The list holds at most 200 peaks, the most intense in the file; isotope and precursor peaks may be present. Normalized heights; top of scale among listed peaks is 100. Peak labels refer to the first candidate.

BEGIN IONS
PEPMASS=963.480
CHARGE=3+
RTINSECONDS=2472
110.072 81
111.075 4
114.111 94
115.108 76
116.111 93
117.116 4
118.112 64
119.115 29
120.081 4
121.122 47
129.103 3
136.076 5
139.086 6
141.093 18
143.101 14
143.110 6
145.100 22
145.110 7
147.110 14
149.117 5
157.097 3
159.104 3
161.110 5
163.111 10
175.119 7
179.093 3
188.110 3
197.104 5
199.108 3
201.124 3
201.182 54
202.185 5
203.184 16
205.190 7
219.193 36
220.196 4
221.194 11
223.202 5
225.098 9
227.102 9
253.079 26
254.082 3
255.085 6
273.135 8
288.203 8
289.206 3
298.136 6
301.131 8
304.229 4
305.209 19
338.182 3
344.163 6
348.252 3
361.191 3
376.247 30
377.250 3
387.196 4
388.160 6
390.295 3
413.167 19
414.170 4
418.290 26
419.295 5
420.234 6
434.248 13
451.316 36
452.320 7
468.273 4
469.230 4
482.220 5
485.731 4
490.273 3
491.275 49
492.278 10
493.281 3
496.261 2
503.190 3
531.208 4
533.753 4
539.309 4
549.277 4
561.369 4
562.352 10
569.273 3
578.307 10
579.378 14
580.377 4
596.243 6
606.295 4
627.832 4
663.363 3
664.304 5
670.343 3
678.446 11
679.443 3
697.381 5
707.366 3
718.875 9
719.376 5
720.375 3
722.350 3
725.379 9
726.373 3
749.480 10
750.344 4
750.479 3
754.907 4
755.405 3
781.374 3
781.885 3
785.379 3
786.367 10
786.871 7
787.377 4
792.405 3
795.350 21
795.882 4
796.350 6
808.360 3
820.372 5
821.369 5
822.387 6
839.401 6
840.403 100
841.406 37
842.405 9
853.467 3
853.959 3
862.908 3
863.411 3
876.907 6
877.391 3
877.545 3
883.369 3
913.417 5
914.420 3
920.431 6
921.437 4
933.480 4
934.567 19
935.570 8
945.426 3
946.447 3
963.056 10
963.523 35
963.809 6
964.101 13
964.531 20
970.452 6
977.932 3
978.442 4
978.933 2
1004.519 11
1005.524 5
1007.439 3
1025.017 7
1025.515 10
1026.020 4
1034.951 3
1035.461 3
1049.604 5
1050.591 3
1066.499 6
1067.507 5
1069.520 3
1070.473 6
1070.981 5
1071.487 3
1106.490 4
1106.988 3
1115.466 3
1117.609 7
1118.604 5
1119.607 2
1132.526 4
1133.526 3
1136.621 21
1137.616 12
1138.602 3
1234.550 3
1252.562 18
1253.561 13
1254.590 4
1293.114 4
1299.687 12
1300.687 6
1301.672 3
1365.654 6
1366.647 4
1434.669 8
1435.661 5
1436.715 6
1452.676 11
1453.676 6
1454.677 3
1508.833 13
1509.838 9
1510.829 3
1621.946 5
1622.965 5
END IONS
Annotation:
451.316 y1 +K(+304.21)
579.378 y2 +Q
678.446 y3 +V
749.480 y4 +A
877.545 y6 +GA
934.567 y7 +G
1049.604 y8 +D
1136.621 y9 +S
1299.687 y10 +Y
1436.715 y11 +H
718.875 y11^2
1025.017 y17^2
376.247 b1 +(+304.21)-A
491.275 b2 +D
578.307 b3 +S
725.379 b4 +F
840.403 b5 +D
1066.499 b7 +PE
1252.562 b9 +AD
1365.654 b10 +L
1452.676 b11 +S
876.907 b13^2 +HY
920.431 b14^2 +S
977.932 b15^2 +D
1034.951 b17^2 +GG
1070.473 b18^2 +A
561.369 y2-18
562.352 y2-17
707.366 b4-18
822.387 b5-18
1234.550 b9-18
1434.669 b11-18
786.367 b12-18^2
348.252 a1
697.381 a4
197.104 internal-SH-28
199.108 internal-PE-28
201.124 internal-LS
225.098 internal-SH
227.102 internal-PE
273.135 internal-HY-28
301.131 internal-HY
338.182 internal-LSH
388.160 internal-SHY
413.167 internal-DPEA
503.190 internal-HYSD
110.072 immonium H
136.076 immonium Y
114.111 reporter
115.108 reporter
116.111 reporter
117.116 reporter
118.112 reporter
119.115 reporter
121.122 reporter
111.075 immonium H iso1
377.250 b1 iso1
414.170 internal-DPEA iso1
452.320 y1 iso1
492.278 b2 iso1
493.281 b2 iso2
580.377 y2 iso1
679.443 y3 iso1
719.376 y11^2 iso1
750.479 y4 iso1
786.871 b12-18^2 iso1
787.377 b12-18^2 iso2
841.406 b5 iso1
842.405 b5 iso2
935.570 y7 iso1
978.442 b15^2 iso1
1025.515 y17^2 iso1
1026.020 y17^2 iso2
1035.461 b17^2 iso1
1067.507 b7 iso1
1070.981 b18^2 iso1
1071.487 b18^2 iso2
1137.616 y9 iso1
1253.561 b9 iso1
1300.687 y10 iso1
1366.647 b10 iso1
1435.661 b11-18 iso1
1453.676 b11 iso1
1454.677 b11 iso2
Sequences that fit:
- (+304.21)-ADSFDPEADLSHYSDGGAAVQK(+304.21): high, 99%
PTMs: an iTRAQ 8-plex tag on the N-terminus and an iTRAQ 8-plex tag on K22
Matched intensity: 61%
Backbone bonds with an ion: 19 of 21
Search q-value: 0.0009
Measured neutral mass: 2887.418 Da

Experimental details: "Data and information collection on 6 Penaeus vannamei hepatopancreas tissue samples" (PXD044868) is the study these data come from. Taxon: Penaeus vannamei. Conditions of this sample: material: hepatopancreas; treatment: white spot syndrome virus infection; time: 12 h post infection. The protein sample was treated with trypsin for digestion. What were the spectra measured on? Q Exactive HF.